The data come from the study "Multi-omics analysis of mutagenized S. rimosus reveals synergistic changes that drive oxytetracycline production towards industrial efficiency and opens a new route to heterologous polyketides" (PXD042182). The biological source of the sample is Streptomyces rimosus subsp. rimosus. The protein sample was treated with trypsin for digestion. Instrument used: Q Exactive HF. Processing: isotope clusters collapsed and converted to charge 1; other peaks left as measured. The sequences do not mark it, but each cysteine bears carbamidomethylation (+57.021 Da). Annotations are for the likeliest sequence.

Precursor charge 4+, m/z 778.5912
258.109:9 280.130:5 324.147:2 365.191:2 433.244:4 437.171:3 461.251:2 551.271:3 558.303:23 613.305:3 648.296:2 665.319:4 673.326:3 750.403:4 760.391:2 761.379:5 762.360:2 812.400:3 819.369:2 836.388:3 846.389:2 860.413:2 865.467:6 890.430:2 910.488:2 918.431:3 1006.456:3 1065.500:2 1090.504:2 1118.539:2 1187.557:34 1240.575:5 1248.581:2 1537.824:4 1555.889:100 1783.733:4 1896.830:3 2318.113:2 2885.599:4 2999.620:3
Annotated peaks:
m/z 558.303: y5
m/z 1783.733: b17-H2O
m/z 1896.830: b18-H2O
m/z 836.388: y7
m/z 673.326: y6
m/z 461.251: y4
m/z 819.369: y7-NH3
Proposed sequence: AGHTTTYTECPTDHAGTIMTEYDPATNR, 0.60 / anything else, 0.40
Observed mass: 3110.336 Da